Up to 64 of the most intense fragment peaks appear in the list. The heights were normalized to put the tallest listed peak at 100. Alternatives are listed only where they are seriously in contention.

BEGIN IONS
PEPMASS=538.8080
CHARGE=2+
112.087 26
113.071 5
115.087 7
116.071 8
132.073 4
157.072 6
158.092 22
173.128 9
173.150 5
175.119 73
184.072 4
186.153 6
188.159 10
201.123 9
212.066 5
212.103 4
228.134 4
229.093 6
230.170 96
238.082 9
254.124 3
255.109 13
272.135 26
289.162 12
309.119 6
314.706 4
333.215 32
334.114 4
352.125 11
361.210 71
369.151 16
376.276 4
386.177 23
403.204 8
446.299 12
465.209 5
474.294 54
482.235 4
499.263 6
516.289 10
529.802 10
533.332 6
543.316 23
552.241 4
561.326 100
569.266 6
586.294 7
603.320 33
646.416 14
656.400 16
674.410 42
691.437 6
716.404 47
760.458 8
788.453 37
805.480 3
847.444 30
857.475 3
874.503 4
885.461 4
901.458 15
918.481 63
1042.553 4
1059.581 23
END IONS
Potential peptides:
#1 [+229.1629]-MISLNNR (prob. 0.99)
Modifications: a TMT 6/10/11-plex tag on the N-terminus
Matched intensity: 74%
Measured neutral mass: 1075.601 Da
Order taken from the database: none
Fragment ions:
112.09 → imm R-NH3
158.09 → y1-NH3
173.13 → int(IS-CO)
175.12 → y1
201.12 → int(IS)
228.13 → int(LN)
229.09 → int(NN)
230.17 → cleaved tag
272.14 → y2-NH3
289.16 → y2
333.22 → a1
361.21 → b1
386.18 → y3-NH3
403.20 → y3
446.30 → a2
474.29 → b2
499.26 → y4-NH3
516.29 → y4
529.80 → precursor-H2O^2
533.33 → a3
543.32 → b3-H2O
561.33 → b3
586.29 → y5-NH3
603.32 → y5
646.42 → a4
656.40 → b4-H2O
674.41 → b4
716.40 → y6
760.46 → a5
788.45 → b5
885.46 → b6-NH3

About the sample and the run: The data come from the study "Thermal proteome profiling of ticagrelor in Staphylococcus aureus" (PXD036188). Sample source (organism): Staphylococcus aureus. Cells or lysate treated with ticagrelor doses, heated across a temperature range; soluble protein collected, processed by modified SP3, trypsin-digested, TMT-labelled, analysed by shotgun LC-MS/MS on a Q Exactive Orbitrap. Recorded for this sample: tmt mix: ticagrelor doses and temperatures (2D thermal proteome profiling). The proteins underwent trypsin digestion. Analysis was carried out on Q Exactive.